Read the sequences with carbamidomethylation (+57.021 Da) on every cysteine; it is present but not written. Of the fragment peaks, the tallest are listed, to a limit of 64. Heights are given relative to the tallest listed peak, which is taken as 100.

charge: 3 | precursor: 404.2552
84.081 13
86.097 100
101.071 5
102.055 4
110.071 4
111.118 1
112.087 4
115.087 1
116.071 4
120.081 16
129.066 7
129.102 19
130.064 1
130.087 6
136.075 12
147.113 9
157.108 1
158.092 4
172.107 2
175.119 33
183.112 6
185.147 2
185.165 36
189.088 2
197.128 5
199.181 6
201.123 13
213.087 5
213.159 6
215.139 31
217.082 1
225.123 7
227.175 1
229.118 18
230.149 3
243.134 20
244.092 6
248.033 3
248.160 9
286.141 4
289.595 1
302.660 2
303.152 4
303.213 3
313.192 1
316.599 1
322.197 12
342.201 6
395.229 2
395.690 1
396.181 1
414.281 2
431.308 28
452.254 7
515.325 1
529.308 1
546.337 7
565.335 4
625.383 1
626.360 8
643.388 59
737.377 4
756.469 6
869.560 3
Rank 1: LVELIPDKKR [0.50] / IVELIPDKKR [0.50]
Peak annotations (top candidate): immonium K-NH3 at 84.081; immonium L/I at 86.097; immonium E at 102.055; immonium R-NH3 at 112.087; y1-H2O at 157.108; y1-NH3 at 158.092; y1 at 175.119; a2 at 185.165; internal-LI-CO at 199.181; internal-VE-CO at 201.123; internal-PD at 213.087; b2 at 213.159; internal-EL-CO at 215.139; internal-EL-H2O at 225.123; internal-LI at 227.175; internal-VE at 229.118; internal-EL at 243.134; y2 at 303.213; y5-H2O^2 at 313.192; y5^2 at 322.197; b3 at 342.201; y3-NH3 at 414.281; y3 at 431.308; y4-NH3 at 529.308; y4 at 546.337; y5-H2O at 625.383; y5-NH3 at 626.360; y5 at 643.388; y6 at 756.469; y7 at 869.560

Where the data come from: Organism(s): Hyphomicrobium sp. MC8b. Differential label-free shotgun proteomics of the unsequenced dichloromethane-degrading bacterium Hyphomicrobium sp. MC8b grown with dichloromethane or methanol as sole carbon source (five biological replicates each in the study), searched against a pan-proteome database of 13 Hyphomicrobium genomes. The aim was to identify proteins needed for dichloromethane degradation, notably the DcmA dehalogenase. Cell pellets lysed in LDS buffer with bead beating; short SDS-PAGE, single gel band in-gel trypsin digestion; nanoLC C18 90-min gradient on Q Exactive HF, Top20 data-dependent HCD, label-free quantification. Protease: trypsin. Instrument | Q Exactive HF.